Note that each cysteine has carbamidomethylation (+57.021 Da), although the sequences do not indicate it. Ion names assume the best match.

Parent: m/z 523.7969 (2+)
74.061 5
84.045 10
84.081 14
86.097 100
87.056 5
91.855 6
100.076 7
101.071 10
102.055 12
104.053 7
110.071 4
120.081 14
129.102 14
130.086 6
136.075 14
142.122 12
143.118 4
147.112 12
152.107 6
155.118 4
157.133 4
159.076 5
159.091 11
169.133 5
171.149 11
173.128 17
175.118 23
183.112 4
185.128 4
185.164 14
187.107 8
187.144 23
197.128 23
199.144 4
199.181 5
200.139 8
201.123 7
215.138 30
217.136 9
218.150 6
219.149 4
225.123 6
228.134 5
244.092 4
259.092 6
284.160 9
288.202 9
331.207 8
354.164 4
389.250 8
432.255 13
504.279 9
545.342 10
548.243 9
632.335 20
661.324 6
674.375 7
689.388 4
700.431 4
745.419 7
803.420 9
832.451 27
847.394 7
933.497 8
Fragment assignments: [(175.118, "y1 +R"), (288.202, "y2 +L"), (389.250, "y3 +T"), (504.279, "y4 +D"), (632.335, "y5 +Q"), (745.419, "y6 +I"), (832.451, "y7 +S"), (933.497, "y8 +T"), (215.138, "b2 +LT"), (197.128, "b2-H2O"), (284.160, "b3-H2O"), (187.144, "a2"), (173.128, "internal SI-CO"), (183.112, "internal SI-H2O"), (201.123, "internal SI"), (244.092, "internal QD"), (74.061, "immonium T"), (84.045, "immonium Q-NH3"), (86.097, "immonium L/I"), (101.071, "immonium Q")]
Best match: LTSIQDTLR (very high)
Elemental formula: C44H79N13O16
Intensity explained: 51%
From protein: Mediator of RNA polymerase II transcription subunit 7 (MED7, Q08278)
Position in protein: 203-211
Order not fixed by the main ion series: none

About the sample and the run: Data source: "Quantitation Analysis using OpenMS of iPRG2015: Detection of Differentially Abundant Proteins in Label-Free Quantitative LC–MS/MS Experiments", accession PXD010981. Species of origin: Saccharomyces cerevisiae. Benchmark study testing how statistical analysis affects the detection of differentially abundant proteins in label-free LC-MS/MS. Four samples with a constant yeast tryptic digest background were spiked with six proteins at different known amounts, and each sample was analysed in three acquisitions. This project holds the OpenMS analysis exported to mzTab. Sample conditions: strain: S288c (ATCC 204508); material: tryptic digest of whole cells with spiked-in protein digests; spike-in mixture: sample 1. Cleaved with trypsin. Run on Q Exactive, fragmented with HCD.